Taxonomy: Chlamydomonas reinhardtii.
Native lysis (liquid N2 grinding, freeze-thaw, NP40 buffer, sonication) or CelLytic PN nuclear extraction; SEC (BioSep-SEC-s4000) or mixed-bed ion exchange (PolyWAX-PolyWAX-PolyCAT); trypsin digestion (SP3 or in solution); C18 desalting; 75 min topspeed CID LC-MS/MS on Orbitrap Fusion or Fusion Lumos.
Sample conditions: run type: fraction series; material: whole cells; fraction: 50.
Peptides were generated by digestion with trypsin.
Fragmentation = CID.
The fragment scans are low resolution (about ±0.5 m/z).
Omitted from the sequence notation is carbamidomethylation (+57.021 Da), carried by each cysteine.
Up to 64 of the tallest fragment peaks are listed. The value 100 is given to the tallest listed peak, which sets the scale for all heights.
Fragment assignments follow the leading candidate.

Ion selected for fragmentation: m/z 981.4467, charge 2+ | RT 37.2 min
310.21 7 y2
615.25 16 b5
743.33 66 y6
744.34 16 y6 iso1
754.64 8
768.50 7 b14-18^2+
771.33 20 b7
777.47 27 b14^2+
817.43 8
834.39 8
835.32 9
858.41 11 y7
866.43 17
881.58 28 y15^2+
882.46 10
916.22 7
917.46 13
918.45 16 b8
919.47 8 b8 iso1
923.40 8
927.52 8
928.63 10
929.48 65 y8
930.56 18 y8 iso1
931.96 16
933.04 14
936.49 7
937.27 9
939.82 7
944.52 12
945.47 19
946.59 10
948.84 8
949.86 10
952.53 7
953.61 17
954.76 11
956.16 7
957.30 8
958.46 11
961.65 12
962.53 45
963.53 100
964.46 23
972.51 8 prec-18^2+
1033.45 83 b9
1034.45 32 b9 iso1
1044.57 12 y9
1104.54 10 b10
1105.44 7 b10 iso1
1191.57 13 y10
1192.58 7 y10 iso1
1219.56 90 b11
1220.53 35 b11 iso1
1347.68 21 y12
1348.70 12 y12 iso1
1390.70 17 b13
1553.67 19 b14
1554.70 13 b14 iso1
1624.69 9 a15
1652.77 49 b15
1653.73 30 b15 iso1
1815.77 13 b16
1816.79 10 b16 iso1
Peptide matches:
* AEREEGVFDADGNYVYK - confident
Mods: none | Elemental formula: C86H124N22O31 | Calculated mass: 1960.8803 Da | Bond coverage: 11 of 16 | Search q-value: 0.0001 | Protein match: OCRE domain-containing protein (CHLRE_04g221350v5, A0A2K3DUA0) | Location: 128-144